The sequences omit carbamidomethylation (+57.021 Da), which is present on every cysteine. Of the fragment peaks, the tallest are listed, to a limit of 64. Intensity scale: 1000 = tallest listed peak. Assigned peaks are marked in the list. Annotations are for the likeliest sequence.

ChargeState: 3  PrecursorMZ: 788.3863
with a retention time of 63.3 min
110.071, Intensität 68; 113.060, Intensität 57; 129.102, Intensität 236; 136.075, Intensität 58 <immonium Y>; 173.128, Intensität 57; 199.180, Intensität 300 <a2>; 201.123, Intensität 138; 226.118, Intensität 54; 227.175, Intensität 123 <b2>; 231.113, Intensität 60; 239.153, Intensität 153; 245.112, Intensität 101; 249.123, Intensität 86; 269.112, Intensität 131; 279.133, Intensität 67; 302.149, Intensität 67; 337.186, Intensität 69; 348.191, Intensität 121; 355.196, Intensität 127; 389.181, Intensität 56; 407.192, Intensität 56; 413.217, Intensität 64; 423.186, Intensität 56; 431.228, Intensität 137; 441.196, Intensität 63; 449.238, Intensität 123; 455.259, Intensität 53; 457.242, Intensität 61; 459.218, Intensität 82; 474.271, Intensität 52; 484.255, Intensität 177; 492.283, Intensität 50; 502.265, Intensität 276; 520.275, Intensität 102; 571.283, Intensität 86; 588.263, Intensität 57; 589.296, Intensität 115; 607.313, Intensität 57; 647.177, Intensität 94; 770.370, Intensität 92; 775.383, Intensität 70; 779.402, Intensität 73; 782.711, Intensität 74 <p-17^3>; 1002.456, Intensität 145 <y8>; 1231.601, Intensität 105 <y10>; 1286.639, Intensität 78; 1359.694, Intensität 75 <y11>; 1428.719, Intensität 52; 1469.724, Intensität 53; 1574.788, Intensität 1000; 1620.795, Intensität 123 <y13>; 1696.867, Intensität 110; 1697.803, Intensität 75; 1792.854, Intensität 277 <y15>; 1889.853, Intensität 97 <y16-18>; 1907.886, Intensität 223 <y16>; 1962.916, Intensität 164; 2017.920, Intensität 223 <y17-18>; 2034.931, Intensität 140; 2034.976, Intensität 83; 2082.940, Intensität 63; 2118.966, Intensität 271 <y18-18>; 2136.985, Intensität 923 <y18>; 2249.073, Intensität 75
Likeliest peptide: IITQDGDNFKTKTNSTFRNY - probable, 90%
Matched intensity: 35%
Backbone bonds with an ion: 7 of 19
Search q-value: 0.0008
Protein: Retinol-binding protein 2 (Rbp2, Q08652)
Protein positions: 42-61
Measured neutral mass: 2362.137 Da

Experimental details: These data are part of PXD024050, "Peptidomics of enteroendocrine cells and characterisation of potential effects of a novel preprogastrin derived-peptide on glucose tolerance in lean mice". The sample material stems from Mus musculus. FACS-sorted cells or tissue homogenised in 6 M guanidine HCl, 80% acetonitrile precipitation, HLB µElution SPE, reduction and alkylation; nano-flow LC-MS/MS on Q Exactive Plus, data-dependent acquisition, PEAKS identification. No protease digestion was performed before the peptides were measured.